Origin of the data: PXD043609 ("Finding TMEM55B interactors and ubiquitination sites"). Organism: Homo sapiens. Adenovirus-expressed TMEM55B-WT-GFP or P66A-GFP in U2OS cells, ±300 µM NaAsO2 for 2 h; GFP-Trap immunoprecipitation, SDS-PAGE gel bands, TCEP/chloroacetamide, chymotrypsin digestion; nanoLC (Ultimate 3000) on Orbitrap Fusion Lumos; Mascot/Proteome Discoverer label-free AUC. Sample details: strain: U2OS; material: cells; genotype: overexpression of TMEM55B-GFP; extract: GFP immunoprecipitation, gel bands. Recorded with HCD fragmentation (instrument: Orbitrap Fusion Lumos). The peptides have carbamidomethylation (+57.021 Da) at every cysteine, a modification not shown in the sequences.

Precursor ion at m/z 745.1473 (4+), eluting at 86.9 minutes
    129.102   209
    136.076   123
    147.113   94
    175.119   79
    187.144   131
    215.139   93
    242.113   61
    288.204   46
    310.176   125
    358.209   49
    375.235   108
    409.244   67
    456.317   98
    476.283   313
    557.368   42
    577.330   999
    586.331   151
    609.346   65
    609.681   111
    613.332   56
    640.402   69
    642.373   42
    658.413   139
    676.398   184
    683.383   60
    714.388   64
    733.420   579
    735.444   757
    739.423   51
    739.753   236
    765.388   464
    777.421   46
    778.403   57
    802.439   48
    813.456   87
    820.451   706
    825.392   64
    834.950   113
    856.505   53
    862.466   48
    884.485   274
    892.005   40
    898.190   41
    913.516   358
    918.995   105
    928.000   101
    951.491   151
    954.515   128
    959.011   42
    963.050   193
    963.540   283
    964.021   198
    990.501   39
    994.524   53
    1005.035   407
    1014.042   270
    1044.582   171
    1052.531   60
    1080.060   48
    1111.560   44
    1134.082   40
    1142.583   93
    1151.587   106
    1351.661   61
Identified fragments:
175.12,y1
288.20,y2
375.24,y3
476.28,y4
577.33,y5
676.40,y6
733.42,y7
820.45,y8
951.49,y9
1052.53,y10
215.14,b2
456.32,b4
557.37,b5
658.41,b6
778.40,b14 2+
834.95,b15 2+
884.49,b16 2+
928.00,b17 2+
1014.04,b19 2+
1151.59,b22 2+
358.21,y3-NH3
802.44,y8-H2O
640.40,b6-H2O
919.00,b17-H2O 2+
954.52,b18-H2O 2+
1005.04,b19-H2O 2+
1142.58,b22-H2O 2+
187.14,a2
136.08,immonium Y
Rank 1: TLKLTTPTYGDLNHLVSATMSGVTTSLR (99%)
Chemical formula: C129H217N35O43S
Theoretical neutral mass: 2976.5590 Da
Intensity explained: 56%
Bond coverage: 18 of 27
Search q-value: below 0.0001
Protein match: Tubulin beta-6 chain (TUBB6, Q9BUF5)
Species: Homo sapiens